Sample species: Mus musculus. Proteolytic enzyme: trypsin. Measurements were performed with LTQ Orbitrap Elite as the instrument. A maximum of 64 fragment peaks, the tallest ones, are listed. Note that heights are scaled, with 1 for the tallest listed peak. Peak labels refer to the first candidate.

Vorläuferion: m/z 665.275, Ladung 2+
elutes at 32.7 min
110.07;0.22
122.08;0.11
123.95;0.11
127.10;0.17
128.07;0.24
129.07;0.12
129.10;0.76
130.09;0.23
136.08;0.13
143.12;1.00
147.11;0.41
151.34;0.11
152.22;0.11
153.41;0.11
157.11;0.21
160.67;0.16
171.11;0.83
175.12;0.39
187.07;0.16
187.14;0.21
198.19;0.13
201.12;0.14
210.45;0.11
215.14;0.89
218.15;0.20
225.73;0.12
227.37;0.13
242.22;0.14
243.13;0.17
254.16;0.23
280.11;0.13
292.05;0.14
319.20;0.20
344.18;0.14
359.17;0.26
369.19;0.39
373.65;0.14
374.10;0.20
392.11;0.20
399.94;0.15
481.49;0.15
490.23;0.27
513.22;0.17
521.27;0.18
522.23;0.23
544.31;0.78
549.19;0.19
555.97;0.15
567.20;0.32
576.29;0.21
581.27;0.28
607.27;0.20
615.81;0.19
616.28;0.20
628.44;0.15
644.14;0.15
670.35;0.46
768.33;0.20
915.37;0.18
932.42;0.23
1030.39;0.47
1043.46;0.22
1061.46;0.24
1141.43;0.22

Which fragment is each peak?
147.11: y1 +K
218.15: y2 +A
319.20: y3 +T
544.31: y5 +PQ
768.33: y7 +GS[Phospho]
915.37: y8 +M[Oxidation]
1030.39: y9 +D
171.11: b2 +AV
129.10: y1-H2O
130.09: y1-NH3
201.12: y2-NH3
670.35: y7-H3PO4
932.42: y9-H3PO4
1061.46: y10-H3PO4
1141.43: y10-H2O
143.12: a2
616.28: precursor-H3PO4++
374.10: int(EDM[Oxidation]-H2O)
392.11: int(EDM[Oxidation])

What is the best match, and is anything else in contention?
AVEDM[Oxidation]GS[Phospho]PQTAK
Posterior probability: 99%

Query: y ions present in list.
y1, y2, y3, y5, y7, y8 and y9.

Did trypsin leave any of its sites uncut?
Missed sites: 0.